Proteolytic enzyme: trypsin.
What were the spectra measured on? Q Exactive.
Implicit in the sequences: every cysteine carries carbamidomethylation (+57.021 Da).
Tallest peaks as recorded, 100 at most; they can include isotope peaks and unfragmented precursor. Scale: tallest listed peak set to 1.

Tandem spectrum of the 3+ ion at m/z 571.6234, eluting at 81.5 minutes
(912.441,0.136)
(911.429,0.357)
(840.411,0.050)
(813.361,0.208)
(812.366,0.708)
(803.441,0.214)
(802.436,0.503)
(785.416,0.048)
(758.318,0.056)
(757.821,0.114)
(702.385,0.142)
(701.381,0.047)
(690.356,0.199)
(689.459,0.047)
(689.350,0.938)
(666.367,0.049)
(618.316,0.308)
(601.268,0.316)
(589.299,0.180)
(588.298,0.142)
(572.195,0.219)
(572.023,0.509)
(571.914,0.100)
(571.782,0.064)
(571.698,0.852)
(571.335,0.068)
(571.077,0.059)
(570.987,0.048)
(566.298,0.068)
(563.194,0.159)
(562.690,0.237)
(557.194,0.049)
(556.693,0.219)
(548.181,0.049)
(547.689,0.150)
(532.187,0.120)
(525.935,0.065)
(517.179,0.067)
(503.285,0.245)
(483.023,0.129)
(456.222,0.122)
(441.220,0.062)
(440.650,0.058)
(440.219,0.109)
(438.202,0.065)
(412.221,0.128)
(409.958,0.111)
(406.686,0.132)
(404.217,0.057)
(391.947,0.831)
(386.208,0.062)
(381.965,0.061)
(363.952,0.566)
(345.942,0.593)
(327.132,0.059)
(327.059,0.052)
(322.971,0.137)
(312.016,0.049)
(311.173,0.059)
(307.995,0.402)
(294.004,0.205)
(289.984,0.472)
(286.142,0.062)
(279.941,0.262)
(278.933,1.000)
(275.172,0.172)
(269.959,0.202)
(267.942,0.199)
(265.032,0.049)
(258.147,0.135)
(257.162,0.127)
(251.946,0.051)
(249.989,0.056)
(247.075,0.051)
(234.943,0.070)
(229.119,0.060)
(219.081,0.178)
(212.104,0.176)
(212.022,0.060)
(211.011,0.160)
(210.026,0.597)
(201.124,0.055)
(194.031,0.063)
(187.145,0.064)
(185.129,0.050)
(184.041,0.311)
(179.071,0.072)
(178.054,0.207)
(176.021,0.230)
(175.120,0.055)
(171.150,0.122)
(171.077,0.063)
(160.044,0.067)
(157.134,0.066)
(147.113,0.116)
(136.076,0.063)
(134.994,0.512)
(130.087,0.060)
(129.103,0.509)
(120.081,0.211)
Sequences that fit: {"DMKPEPNVLADVEQK": 0.99}
Molecular formula: C73H121N19O26S | Calculated mass: 1711.8451 Da | Intensity explained: 31% | Cleavages seen: 10 of 14
Peak assignments: 129.103 y1-H2O; 130.087 y1-NH3; 147.113 y1; 219.081 a2; 247.075 b2; 257.162 y2-H2O; 258.147 y2-NH3; 275.172 y2; 286.142 int ADV; 311.173 int PNV; 386.208 y3-H2O; 404.217 y3; 406.686 b7++; 438.202 int PEPN; 440.219 int EPNV; 441.220 int EPNV isotope; 456.222 b8++; 503.285 y4; 601.268 b5; 618.316 y5; 689.350 y6; 690.356 y6 isotope; 785.416 y7-NH3; 802.436 y7; 803.441 y7 isotope; 812.366 b7; 911.429 b8